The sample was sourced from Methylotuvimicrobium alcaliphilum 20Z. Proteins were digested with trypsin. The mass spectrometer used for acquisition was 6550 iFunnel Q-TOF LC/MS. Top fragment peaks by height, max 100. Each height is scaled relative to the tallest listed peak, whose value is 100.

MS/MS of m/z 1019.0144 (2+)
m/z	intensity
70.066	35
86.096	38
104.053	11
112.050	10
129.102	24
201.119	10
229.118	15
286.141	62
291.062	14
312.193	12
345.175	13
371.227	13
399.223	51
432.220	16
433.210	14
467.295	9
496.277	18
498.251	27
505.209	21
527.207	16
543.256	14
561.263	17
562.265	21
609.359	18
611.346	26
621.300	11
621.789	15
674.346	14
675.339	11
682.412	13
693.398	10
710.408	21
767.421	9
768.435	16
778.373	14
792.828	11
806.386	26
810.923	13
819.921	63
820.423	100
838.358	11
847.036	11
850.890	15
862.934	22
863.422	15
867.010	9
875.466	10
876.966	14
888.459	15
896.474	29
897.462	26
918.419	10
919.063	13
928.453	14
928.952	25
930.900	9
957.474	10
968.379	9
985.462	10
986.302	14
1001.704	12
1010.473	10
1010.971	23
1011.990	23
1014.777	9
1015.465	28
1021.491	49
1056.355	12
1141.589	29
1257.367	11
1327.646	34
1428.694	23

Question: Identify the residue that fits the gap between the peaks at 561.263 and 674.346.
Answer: The gap is 113.083, which matches leucine or isoleucine (L/I), residue mass 113.084.

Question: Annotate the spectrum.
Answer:
432.220 → y(4)
561.263 → y(5)
674.346 → y(6)
1141.589 → y(10)
1327.646 → y(12)
1428.694 → y(13)
819.921 → y(15)^2+
286.141 → b(3)
399.223 → b(4)
496.277 → b(5)
609.359 → b(6)
710.408 → b(7)
896.474 → b(9)
129.102 → y(1)-H2O
543.256 → y(5)-H2O
810.923 → y(15)-H2O^2+
371.227 → a(4)
682.412 → a(7)
312.193 → int PIT
70.066 → imm. P
86.096 → imm. L/I
820.423 → y(15)^2+ 13C

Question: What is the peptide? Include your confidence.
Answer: GLDLPITGEPEQIIENGNK, good, 90%

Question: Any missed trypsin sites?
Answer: No site was missed.

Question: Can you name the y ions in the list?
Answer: y4, y5, y6, y10, y12, y13 and y15.

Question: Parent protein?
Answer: Na(+)-translocating NADH-quinone reductase subunit A (nqrA, G4STG3), residues 8 to 26.